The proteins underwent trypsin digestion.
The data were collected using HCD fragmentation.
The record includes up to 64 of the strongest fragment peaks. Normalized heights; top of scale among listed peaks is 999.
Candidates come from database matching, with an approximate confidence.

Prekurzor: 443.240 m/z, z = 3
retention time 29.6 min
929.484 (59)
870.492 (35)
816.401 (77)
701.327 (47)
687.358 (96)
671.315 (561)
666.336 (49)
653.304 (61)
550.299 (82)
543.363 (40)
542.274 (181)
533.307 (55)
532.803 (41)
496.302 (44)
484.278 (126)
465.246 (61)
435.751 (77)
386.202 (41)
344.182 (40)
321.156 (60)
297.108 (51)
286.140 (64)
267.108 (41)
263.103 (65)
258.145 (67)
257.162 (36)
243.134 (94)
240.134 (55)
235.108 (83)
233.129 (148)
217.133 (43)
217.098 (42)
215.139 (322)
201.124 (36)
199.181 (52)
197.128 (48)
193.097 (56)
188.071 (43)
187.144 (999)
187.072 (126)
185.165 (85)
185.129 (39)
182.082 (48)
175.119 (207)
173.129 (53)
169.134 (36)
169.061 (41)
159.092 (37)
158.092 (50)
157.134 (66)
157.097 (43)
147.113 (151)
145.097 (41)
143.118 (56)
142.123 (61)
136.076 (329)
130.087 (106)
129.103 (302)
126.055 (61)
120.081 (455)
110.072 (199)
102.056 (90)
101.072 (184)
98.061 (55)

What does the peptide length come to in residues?
Residues: 11.

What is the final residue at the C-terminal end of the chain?
K, lysine.

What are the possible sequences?
IEGVIEHFQQK
Conf.: near certain

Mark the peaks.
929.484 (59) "y7"
870.492 (35) "none"
816.401 (77) "y6"
701.327 (47) "none"
687.358 (96) "y5"
671.315 (561) "none"
666.336 (49) "none"
653.304 (61) "none"
550.299 (82) "y4"
543.363 (40) "none"
542.274 (181) "none"
533.307 (55) "none"
532.803 (41) "none"
496.302 (44) "none"
484.278 (126) "none"
465.246 (61) "y7²⁺"
435.751 (77) "none"
386.202 (41) "y3-NH3"
344.182 (40) "y5²⁺"
321.156 (60) "none"
297.108 (51) "none"
286.140 (64) "internal-EGV"
267.108 (41) "none"
263.103 (65) "none"
258.145 (67) "y2-NH3"
257.162 (36) "y2-H2O"
243.134 (94) "b2"
240.134 (55) "none"
235.108 (83) "none"
233.129 (148) "none"
217.133 (43) "none"
217.098 (42) "none"
215.139 (322) "a2"
201.124 (36) "none"
199.181 (52) "none"
197.128 (48) "none"
193.097 (56) "none"
188.071 (43) "none"
187.144 (999) "none"
187.072 (126) "none"
185.165 (85) "none"
185.129 (39) "none"
182.082 (48) "none"
175.119 (207) "none"
173.129 (53) "none"
169.134 (36) "none"
169.061 (41) "none"
159.092 (37) "none"
158.092 (50) "none"
157.134 (66) "none"
157.097 (43) "none"
147.113 (151) "y1"
145.097 (41) "none"
143.118 (56) "none"
142.123 (61) "none"
136.076 (329) "none"
130.087 (106) "y1-NH3"
129.103 (302) "y1-H2O"
126.055 (61) "none"
120.081 (455) "imm F"
110.072 (199) "imm H"
102.056 (90) "imm E"
101.072 (184) "imm Q"
98.061 (55) "none"

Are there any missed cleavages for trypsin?
No, none.

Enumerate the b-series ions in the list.
b2.

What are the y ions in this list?
y1, y4, y5, y6 and y7.

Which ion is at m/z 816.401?
m/z 816.401 represents y6, namely the last 6 residues (EHFQQK), charge 1+.